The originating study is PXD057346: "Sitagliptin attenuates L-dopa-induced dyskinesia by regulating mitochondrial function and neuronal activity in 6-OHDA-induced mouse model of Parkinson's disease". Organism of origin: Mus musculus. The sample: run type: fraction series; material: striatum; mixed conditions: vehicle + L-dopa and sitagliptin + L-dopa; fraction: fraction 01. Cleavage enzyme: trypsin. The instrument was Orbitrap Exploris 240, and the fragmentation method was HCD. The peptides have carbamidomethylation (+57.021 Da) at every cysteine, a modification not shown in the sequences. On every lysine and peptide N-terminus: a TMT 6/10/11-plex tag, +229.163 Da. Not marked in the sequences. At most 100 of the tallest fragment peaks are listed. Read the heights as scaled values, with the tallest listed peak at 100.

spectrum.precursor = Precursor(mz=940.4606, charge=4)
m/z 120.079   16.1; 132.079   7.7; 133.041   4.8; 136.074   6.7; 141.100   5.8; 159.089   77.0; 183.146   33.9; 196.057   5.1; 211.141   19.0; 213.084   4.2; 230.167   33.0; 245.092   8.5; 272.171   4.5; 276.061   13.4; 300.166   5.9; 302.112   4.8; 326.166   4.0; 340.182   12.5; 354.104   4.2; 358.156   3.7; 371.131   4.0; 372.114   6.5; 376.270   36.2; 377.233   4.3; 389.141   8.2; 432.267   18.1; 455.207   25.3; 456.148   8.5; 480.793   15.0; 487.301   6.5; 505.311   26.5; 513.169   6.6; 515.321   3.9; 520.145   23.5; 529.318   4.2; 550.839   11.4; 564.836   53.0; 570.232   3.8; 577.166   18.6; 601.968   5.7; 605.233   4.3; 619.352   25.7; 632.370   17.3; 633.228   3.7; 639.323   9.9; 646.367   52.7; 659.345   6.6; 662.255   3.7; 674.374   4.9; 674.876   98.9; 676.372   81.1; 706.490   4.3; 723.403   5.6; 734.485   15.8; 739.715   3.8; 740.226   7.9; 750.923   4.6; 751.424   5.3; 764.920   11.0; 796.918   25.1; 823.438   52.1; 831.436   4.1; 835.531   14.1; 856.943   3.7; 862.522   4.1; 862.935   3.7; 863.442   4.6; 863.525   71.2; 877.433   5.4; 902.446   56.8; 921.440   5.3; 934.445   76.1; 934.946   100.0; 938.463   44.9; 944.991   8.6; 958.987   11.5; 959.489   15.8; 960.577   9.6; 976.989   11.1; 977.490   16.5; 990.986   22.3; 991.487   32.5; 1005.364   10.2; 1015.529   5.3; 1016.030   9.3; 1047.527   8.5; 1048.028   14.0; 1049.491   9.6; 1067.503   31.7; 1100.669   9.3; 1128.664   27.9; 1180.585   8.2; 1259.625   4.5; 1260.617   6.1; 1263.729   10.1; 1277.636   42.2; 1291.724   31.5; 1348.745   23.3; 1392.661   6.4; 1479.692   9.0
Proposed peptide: FKEPPAYGPM[+15.9949]CDILWSDPLEDFGNEK
Est. probability: 0.99
Calculated mass: 3757.8617 Da; Precursor mass error: -12.9 ppm; Matched intensity: 82%; Bonds covered: 24 of 25; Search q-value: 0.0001; From protein: Protein phosphatase 3 catalytic subunit alpha (Ppp3ca, P63328); Protein positions: 218-243; Precursor neutral mass: 3757.813 Da; Order taken from the database: C11-D12
Fragment annotation: 120.08 F immonium | 133.04 C(cam) immonium | 136.07 Y immonium | 159.09 W immonium | 183.15 int. PL-CO | 211.14 int. PL | 213.08 int. DP | 230.17 cleaved tag | 245.09 int. PM[+15.9949] | 272.17 int. LW-CO | 276.06 int. CD | 300.17 int. LW | 302.11 int. GPM[+15.9949] | 326.17 int. DPL | 340.18 int. PLE | 358.16 int. LED | 376.27 y1 | 377.23 b1 | 389.14 int. CDI | 432.27 b3++ | 455.21 int. DPLE | 480.79 b4++ | 487.30 y2-H2O | 505.31 y2 | 520.15 int. PM[+15.9949]CD | 529.32 b5++ | 564.84 b6++ | 619.35 y3 | 633.23 int. PM[+15.9949]CDI | 639.32 y9++ | 646.37 b7++ | 659.35 y4-NH3 | 674.88 b8++ | 676.37 y4 | 706.49 a2 | 723.40 b9++ | 734.49 b2 | 796.92 b10++ | 823.44 y5 | 835.53 a3 | 863.53 b3 | 921.44 y6-NH3 | 934.45 b12++ | 934.95 b12++ 13C | 938.46 y6 | 960.58 b4 | 990.99 b13++ | 991.49 b13++ 13C | 1047.53 b14++ | 1048.03 b14++ 13C | 1049.49 y7-H2O | 1067.50 y7 | 1100.67 a6 | 1128.66 b6 | 1180.59 y8 | 1259.63 y9-H2O | 1260.62 y9-NH3 | 1263.73 a7 | 1277.64 y9 | 1291.72 b7 | 1348.75 b8 | 1392.66 y10 | 1479.69 y11